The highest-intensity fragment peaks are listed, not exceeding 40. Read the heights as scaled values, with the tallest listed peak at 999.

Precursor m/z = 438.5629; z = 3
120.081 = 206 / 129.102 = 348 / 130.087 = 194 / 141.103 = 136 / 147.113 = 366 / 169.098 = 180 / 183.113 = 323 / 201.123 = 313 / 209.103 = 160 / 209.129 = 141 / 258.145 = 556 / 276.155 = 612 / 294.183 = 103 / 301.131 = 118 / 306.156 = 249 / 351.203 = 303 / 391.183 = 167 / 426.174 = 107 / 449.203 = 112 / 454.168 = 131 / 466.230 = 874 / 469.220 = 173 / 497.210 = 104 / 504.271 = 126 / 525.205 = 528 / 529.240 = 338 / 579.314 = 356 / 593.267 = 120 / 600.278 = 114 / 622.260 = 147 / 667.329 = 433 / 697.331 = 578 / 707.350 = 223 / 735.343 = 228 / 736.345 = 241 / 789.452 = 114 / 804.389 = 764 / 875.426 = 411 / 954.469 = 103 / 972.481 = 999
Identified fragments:
| m/z | ion |
|---|---|
| 129.102 | y(1)-H2O |
| 130.087 | y(1)-NH3 |
| 141.103 | internal PA-CO |
| 147.113 | y(1) |
| 169.098 | internal PA |
| 201.123 | a(2) |
| 209.103 | internal AH |
| 258.145 | y(2)-H2O |
| 276.155 | y(2) |
| 301.131 | internal HY |
| 306.156 | internal PAH |
| 391.183 | y(3) |
| 469.220 | internal PAHY |
| 504.271 | y(4) |
| 529.240 | internal HYLD |
| 667.329 | y(5) |
| 697.331 | internal PAHYLD |
| 804.389 | y(6) |
| 875.426 | y(7) |
| 954.469 | y(8)-H2O |
| 972.481 | y(8) |
Call: EVIPAHYLDEK
ID confidence: very strong, 99%
Close rivals: none
Elemental formula: C60H92N14O19 | Monoisotopic mass: 1312.6663 Da | Precursor mass error: +0.4 ppm | Explained intensity: 62% | Protein: S-adenosylmethionine synthase (LOC113500928, A0A7E5WAK9) | Protein positions: 237-247 | Organism: Trichoplusia ni | Residues the ladder does not order: E1-I3

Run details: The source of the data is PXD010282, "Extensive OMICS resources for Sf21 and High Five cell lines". Species listed for the study: Spodoptera frugiperda and Trichoplusia ni. Sample conditions: strain: High Five; material: cells; extract: tryptic peptides, high pH reversed-phase prefractionated; method: MaxQuant Andromeda peak list, HCD FTMS. For digestion, trypsin was used. The software merged each recognised isotope cluster into one peak at charge 1.